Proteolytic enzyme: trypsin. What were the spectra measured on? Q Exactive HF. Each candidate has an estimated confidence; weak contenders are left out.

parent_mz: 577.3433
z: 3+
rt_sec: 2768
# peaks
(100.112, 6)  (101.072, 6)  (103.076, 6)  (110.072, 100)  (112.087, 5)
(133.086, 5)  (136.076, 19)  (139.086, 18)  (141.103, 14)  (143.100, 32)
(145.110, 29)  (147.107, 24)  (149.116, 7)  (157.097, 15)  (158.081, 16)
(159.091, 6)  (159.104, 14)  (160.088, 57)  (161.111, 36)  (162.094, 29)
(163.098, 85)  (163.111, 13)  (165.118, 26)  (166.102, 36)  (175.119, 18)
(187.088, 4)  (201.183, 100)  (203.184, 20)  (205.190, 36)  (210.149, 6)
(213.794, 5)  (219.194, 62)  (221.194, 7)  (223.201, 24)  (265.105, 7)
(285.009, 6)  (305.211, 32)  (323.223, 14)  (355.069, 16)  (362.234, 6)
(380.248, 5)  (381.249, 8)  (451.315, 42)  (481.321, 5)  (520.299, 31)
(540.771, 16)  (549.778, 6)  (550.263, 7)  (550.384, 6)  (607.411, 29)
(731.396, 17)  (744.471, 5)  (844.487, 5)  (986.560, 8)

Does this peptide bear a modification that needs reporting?
Yes - an iTRAQ 8-plex tag on the N-terminus and an iTRAQ 8-plex tag on K11.

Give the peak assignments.
110.072 → Imm-H
305.211 → intact tag
451.315 → y1
520.299 → b2
550.384 → y2
607.411 → y3
731.396 → b4
744.471 → y4
844.487 → b5
986.560 → b7

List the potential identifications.
(itraq8)-TNPNIAAHGVK(itraq8) - secure

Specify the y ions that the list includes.
y1, y2, y3 and y4.

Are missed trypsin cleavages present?
It has none.

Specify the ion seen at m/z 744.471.
m/z 744.471 is due to y4, that is, the last 4 residues (HGVK), charge 1+.

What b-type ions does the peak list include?
b2, b4, b5 and b7.